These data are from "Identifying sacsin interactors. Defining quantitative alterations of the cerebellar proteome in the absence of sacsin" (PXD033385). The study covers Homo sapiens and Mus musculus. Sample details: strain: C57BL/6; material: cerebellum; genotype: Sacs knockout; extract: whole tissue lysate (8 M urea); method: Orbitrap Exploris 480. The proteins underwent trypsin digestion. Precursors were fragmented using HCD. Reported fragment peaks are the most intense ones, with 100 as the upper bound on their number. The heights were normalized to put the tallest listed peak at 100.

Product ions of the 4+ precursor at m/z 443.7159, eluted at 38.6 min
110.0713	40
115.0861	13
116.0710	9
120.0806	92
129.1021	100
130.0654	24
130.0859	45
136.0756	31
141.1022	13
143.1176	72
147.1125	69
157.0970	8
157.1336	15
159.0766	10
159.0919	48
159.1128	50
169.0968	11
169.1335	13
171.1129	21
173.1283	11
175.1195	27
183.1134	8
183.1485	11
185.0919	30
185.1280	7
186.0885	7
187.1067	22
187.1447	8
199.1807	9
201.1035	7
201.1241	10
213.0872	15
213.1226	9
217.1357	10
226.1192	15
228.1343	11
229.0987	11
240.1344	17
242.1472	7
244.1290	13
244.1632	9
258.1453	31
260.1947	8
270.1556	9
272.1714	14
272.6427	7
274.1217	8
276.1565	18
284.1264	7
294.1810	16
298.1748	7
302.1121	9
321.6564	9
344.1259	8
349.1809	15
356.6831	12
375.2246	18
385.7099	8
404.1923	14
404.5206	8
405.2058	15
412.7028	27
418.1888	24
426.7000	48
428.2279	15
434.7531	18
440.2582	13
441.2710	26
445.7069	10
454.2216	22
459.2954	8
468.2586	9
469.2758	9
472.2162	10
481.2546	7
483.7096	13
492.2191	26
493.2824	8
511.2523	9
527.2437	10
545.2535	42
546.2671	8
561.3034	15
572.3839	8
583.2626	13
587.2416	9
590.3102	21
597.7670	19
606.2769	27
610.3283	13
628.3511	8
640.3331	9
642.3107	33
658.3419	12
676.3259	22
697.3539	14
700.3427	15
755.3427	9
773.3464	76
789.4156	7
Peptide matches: {"(carb)-RKEEEHMIDWVEK": 0.60, "something else": 0.40}
Precursor neutral mass: 1770.834 Da
Ions assigned:
* 129.1021 = y1-H2O
* 147.1125 = y1
* 159.0919 = Imm-W
* 426.7000 = b6++
* 130.0859 = y1-NH3
* 110.0713 = Imm-H
* 258.1453 = y2-H2O
* 606.2769 = b9++
* 492.2191 = b7++
* 418.1888 = b6-NH3++
* 676.3259 = y5
* 597.7670 = b9-NH3++
* 276.1565 = y2
* 375.2246 = y3
* 561.3034 = y4
* 483.7096 = b7-NH3++
* 404.5206 = b9+++
* 272.6427 = y4-NH3++
* 789.4156 = y6